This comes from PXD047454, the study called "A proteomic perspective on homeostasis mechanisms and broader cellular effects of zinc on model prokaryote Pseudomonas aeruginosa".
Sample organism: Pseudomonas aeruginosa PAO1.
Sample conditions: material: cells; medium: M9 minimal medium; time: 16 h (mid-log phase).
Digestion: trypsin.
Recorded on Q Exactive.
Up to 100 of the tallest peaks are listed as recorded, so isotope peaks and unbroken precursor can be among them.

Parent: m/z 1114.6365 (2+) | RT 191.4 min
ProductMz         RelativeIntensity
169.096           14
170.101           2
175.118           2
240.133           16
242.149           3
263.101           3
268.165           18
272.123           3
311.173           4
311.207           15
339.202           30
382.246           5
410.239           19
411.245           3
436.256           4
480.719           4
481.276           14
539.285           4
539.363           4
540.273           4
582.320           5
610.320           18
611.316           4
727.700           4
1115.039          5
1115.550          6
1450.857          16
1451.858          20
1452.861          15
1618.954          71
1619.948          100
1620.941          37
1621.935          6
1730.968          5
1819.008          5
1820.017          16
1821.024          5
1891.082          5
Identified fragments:
175.118: y1 +R
1450.857: y13
1618.954: y15 +PA
1819.008: y17 +AE
169.096: b2 +AP
240.133: b3 +A
339.202: b4 +V
410.239: b5 +A
481.276: b6 +A
610.320: b7 +E
1730.968: y16-NH3
311.207: a4
382.246: a5
582.320: a7
242.149: internal AVA
268.165: internal PAV
272.123: internal AAE
170.101: b2 isotope
411.245: b5 isotope
1451.858: y13 isotope
1452.861: y13 2nd isotope
1619.948: y15 isotope
1620.941: y15 2nd isotope
1621.935: y15 3rd isotope
Putative peptide: APAVAAEPAPVDEVLIINVIAR
Probability correct: 90%
PTMs: none
Calculated mass: 2227.2576 Da
Share of listed intensity explained: 86%
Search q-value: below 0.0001
From protein: Cell division protein ZipA (zipA, Q9I3I5)
Observed mass: 2227.258 Da
Order not fixed by the main ion series: A1-P2, P8-A9, P10-A21